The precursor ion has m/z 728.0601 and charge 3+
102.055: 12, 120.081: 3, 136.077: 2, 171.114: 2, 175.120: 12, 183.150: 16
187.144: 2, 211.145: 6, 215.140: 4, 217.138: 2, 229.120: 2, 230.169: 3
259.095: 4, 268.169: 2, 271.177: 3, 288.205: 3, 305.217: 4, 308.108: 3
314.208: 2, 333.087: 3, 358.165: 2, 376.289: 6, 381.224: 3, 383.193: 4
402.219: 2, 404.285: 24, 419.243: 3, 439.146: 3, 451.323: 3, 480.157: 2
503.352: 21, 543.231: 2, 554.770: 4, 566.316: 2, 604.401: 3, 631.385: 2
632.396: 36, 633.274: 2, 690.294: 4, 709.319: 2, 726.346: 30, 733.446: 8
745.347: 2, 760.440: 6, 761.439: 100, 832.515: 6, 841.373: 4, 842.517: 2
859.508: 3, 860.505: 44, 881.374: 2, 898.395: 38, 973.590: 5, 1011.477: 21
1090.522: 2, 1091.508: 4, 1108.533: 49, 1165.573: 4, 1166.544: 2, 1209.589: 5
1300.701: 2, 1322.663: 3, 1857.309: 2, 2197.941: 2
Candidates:
* [TMTpro]-VVEEVLTPLGDC[Carbamidomethyl]FMLR (prob. 0.99)
Modified residues: a TMTpro tag on the N-terminus and carbamidomethylation on C12; Elemental formula: C91[13C]7H161N21[15N]2O28S2; Theoretical neutral mass: 2181.1498 Da; Matched intensity: 92%; Bond coverage: 15 of 15; Source protein: Metal transporter CNNM1 (Cnnm1, Q0GA42); Residues: 428-443; Species: Mus musculus; Order not shown by the fragments: none
Peak annotations:
| m/z | ion |
|---|---|
| 102.055 | imm. E |
| 120.081 | imm. F |
| 171.114 | int(LG) |
| 175.120 | y1+ |
| 183.150 | int(PL-CO) |
| 187.144 | int(LT-CO) |
| 211.145 | int(PL) |
| 215.140 | int(LT) |
| 229.120 | int(VE) |
| 259.095 | int(EE) |
| 268.169 | int(PLG) |
| 271.177 | y2-NH3+ |
| 288.205 | y2+ |
| 305.217 | cleaved tag |
| 308.108 | int(C[Carbamidomethyl]F) |
| 314.208 | int(VLT) |
| 333.087 | int(GDC[Carbamidomethyl]) |
| 358.165 | int(VEE) |
| 376.289 | a1+ |
| 383.193 | int(PLGD) |
| 402.219 | y3-NH3+ |
| 404.285 | b1+ |
| 419.243 | y3+ |
| 439.146 | int(C[Carbamidomethyl]FM) |
| 480.157 | int(GDC[Carbamidomethyl]F) |
| 503.352 | b2+ |
| 554.770 | y9++ |
| 566.316 | y4+ |
| 604.401 | a3+ |
| 632.396 | b3+ |
| 690.294 | int(PLGDC[Carbamidomethyl]F) |
| 709.319 | y5-NH3+ |
| 726.346 | y5+ |
| 733.446 | a4+ |
| 761.439 | b4+ |
| 832.515 | a5+ |
| 841.373 | y6+ |
| 860.505 | b5+ |
| 881.374 | y7-NH3+ |
| 898.395 | y7+ |
| 973.590 | b6+ |
| 1011.477 | y8+ |
| 1090.522 | y9-H2O+ |
| 1091.508 | y9-NH3+ |
| 1108.533 | y9+ |
| 1209.589 | y10+ |
| 1322.663 | y11+ |

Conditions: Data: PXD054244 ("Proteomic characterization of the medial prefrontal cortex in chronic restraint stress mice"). The material is from Mus musculus. Conditions of this sample: material: medial prefrontal cortex. Protease for the digest: trypsin. Data were collected on Orbitrap Fusion Lumos.